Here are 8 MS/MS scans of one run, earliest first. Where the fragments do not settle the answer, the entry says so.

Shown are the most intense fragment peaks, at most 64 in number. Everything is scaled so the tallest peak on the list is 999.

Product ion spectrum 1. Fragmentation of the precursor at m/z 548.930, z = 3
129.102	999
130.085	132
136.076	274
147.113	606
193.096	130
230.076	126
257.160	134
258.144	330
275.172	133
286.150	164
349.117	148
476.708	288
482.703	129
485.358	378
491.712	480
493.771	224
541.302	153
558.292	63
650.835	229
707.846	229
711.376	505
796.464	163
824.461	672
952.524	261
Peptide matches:
1. DNNGQEGNRINDVAK selected as M+1 | strong, 90%
Annotated peaks: y1-H2O at 129.102, y1-NH3 at 130.085, y1 at 147.113, b2 at 230.076, y9++ at 493.771, y10++ at 558.292, y12++ at 650.835, y13++ at 707.846

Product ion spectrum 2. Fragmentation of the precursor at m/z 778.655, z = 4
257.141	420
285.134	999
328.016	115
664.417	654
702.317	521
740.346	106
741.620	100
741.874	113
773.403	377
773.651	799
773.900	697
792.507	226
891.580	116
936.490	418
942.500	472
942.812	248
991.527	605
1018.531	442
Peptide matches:
1. HFQQQDGEGTPDRTLHEQLVKPLHGLK selected as M+3 | weak, 50%
Annotated peaks: a2 at 257.141, b2 at 285.134, y6 at 664.417, b18+++ at 702.317, prec-H2O++++ at 773.403, prec-NH3++++ at 773.651, prec-NH3++++ isotope at 773.900, y7 at 792.507, y8 at 891.580

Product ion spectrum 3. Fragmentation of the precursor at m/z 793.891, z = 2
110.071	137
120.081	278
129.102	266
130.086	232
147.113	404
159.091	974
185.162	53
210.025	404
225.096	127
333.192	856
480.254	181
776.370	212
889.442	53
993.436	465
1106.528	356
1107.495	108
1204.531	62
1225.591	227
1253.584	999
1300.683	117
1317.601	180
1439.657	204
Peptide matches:
1. YRNQTSGGELFWK selected as M+1 | strong, 90%
Annotated peaks: imm. F at 120.081, y1-H2O at 129.102, y1-NH3 at 130.086, y1 at 147.113, imm. W at 159.091, y2 at 333.192, y3 at 480.254, b9 at 993.436, b10 at 1106.528, a11 at 1225.591, b11 at 1253.584, b12 at 1439.657

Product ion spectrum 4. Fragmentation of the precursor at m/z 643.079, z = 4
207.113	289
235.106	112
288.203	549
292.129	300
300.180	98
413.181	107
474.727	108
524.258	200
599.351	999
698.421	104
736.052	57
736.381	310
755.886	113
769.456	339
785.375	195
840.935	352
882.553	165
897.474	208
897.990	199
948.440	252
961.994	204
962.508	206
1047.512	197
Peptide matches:
1. YAGAPWELGLAETHQTLRGNDLR selected as M+1 | strong, 90%
Annotated peaks: a2 at 207.113, b2 at 235.106, y2 at 288.203, b3 at 292.129, internal-PWE at 413.181, y19+++ at 736.052, y19+++ isotope at 736.381, y13++ at 755.886, y15++ at 840.935, y16++ at 897.474, y17++ at 961.994

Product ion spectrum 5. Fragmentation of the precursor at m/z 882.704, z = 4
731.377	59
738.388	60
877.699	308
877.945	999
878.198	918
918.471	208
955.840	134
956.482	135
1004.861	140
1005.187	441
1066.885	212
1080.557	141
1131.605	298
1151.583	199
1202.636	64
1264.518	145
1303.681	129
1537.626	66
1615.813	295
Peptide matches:
1. QAQWFINGQKDEGLRPQHIQAGGDLFLATMR selected as M+2 | moderate, 80%
2. QAQWFIN[+0.9840]GQKDEGLRPQHIQAGGDLFLATMR selected as M+1 | very weak, 10%
Either deamidation, or the instrument picked a heavier isotope.
Annotated peaks, assuming the first: y6 at 738.388, prec-H2O++++ at 877.699, y16++ at 877.945, y26+++ at 955.840, y27+++ at 1004.861, y27+++ isotope at 1005.187, y28+++ at 1066.885, y10 at 1080.557, y11 at 1151.583, b14 at 1615.813

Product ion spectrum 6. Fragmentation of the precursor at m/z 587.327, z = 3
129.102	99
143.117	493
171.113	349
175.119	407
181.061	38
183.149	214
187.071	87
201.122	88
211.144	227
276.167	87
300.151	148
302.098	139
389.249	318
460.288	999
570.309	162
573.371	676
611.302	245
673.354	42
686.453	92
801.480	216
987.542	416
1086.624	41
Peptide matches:
1. AVEYPLVGEDLLALTR selected as M+1 | very strong, 99%
Annotated peaks: a2 at 143.117, b2 at 171.113, y1 at 175.119, internal-PL-CO at 183.149, internal-GE at 187.071, internal-PL at 211.144, y2 at 276.167, b3 at 300.151, internal-GED at 302.098, y3 at 389.249, y4 at 460.288, y5 at 573.371, internal-PLVGED at 611.302, b6 at 673.354, y6 at 686.453, y7 at 801.480, y9 at 987.542, y10 at 1086.624

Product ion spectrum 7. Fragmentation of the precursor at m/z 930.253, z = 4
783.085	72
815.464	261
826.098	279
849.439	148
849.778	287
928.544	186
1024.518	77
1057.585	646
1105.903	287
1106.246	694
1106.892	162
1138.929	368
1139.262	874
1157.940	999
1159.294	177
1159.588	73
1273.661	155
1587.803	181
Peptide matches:
1. GLKPFEDLRPPKISPADLGNAEEAIELEREVGLL selected as M+2 | very weak, 30%
2. GLKPFDELRPPKISPADLGNAEEAIELEREVGLL selected as M+2 | very weak, 30%
Different peptides fit this precursor.
Annotated peaks, assuming the first: y7 at 815.464, b24+++ at 849.439, b24+++ isotope at 849.778, y8 at 928.544, y9 at 1057.585, b30+++ at 1105.903, b30+++ isotope at 1106.246, b31+++ at 1138.929, b31+++ isotope at 1139.262, b32+++ at 1157.940, b24++ at 1273.661

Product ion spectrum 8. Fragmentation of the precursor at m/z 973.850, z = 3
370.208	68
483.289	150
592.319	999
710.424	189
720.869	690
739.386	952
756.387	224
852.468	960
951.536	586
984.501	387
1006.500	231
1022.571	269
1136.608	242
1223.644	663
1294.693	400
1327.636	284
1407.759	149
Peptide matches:
1. VIGGGVGGITESDANLALASNAVLFGFNVR selected as M+1 | weak, 45%
2. VVAGGVGGITESDANLALASNAVLFGFNVR selected as M+1 | weak, 45%
Different peptides fit this precursor.
Annotated peaks, assuming the first: internal-ANLA at 370.208, b6 at 483.289, y5 at 592.319, b9 at 710.424, y6 at 739.386, y7 at 852.468, y8 at 951.536, y9 at 1022.571, y10 at 1136.608, y11 at 1223.644, y12 at 1294.693, b15 at 1327.636, y13 at 1407.759

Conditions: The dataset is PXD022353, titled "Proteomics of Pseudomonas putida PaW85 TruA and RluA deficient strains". Organism(s): Pseudomonas putida KT2440. The sample: strain: PaW85 (KT2440 isogenic); material: whole cells; genotype: truA deletion; medium: M9 glucose + casamino acids; time: mid-log phase. Digest: trypsin. Acquisition was done on LTQ Orbitrap XL.